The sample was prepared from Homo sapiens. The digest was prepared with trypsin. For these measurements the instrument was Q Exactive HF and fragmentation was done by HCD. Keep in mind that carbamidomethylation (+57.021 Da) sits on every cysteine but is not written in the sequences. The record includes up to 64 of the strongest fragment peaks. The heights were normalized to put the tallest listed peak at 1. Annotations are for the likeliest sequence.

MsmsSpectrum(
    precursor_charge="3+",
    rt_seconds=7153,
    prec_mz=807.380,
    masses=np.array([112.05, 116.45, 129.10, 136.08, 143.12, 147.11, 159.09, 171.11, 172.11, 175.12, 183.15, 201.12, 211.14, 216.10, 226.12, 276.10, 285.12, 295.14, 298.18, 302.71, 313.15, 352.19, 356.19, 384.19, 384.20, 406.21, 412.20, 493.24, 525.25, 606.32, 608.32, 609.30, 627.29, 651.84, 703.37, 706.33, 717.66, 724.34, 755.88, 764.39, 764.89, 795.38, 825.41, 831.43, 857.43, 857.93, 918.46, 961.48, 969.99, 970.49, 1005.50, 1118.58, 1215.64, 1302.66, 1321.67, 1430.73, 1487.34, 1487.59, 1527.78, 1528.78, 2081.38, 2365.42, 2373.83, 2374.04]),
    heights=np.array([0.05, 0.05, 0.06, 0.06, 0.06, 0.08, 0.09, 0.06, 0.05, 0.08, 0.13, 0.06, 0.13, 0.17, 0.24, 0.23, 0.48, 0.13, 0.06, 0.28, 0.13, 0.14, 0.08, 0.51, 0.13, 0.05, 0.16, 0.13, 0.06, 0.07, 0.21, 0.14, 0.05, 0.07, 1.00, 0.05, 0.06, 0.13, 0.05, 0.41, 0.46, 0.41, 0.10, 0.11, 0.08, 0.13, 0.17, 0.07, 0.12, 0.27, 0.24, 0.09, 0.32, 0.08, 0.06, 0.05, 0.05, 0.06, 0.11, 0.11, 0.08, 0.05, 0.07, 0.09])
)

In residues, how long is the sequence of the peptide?
24 residues long.

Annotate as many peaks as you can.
[(703.37, "y7"), (384.19, "b4-H3PO4"), (285.12, "b3-H3PO4"), (764.89, "y16++ isotope"), (795.38, "b8-H3PO4"), (764.39, "y16++"), (1215.64, "y12"), (970.49, "y20++ isotope"), (1005.50, "y10"), (226.12, "internal QP"), (608.32, "y12++"), (216.10, "b2"), (918.46, "y9"), (412.20, "internal PGAW"), (352.19, "y7++"), (609.30, "b7-H3PO4"), (295.14, "internal SQP-H2O"), (183.15, "internal PL-CO"), (493.24, "y5"), (313.15, "internal SQP"), (211.14, "internal PL"), (857.93, "y17++ isotope"), (969.99, "y20++"), (1528.78, "y16 isotope"), (1527.78, "y16"), (831.43, "y8"), (159.09, "W immonium"), (1118.58, "y11"), (857.43, "y17++"), (1302.66, "y13"), (175.12, "y1"), (651.84, "y13++"), (961.48, "y20-NH3++"), (606.32, "y6"), (298.18, "internal SPL"), (201.12, "internal LS"), (1430.73, "y15"), (406.21, "y4"), (755.88, "y16-NH3++")]

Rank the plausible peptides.
SQS[Phospho]VPGAWPGASPLSSQPLSGSSR, highly likely

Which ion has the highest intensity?
m/z 703.37 = y7; the last 7 residues (PLSGSSR), charge 1+.

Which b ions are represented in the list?
b2.

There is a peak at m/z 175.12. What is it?
The m/z 175.12 peak is y1, meaning the last residue (R), charge 1+.